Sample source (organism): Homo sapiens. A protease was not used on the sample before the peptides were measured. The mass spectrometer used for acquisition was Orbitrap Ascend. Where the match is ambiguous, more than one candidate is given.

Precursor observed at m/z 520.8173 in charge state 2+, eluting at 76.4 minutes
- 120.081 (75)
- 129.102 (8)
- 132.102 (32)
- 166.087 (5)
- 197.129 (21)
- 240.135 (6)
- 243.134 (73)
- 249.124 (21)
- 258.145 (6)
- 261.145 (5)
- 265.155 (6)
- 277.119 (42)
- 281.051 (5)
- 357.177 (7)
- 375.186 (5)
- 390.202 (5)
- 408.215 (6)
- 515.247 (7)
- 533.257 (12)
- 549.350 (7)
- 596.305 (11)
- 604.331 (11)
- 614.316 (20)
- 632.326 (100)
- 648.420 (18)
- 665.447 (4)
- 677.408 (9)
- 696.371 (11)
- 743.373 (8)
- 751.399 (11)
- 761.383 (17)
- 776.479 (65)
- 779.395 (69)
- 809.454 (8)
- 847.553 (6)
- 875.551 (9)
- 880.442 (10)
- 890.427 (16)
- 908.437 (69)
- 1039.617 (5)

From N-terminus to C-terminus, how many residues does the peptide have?
Residues: 9.

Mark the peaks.
- y1 +F, 166.087
- y2 +V, 265.155
- b2 +VP, 197.129
- b5 +RPV, 549.350
- b6 +V, 648.420
- b7 +Q, 776.479
- b8 +V, 875.551
- a8, 847.553
- internal-PRPVVQ, 677.408
- Imm-F, 120.081

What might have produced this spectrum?
1) VPRPVVQVF (very strong)
Probable second peptide in the scan: KESSTVFEL (2+, m/z 520.27): y1 132.102, b2 258.145, y2 261.145, y3 408.215, b5 533.257, b6 632.326, b7 779.395, b8 908.437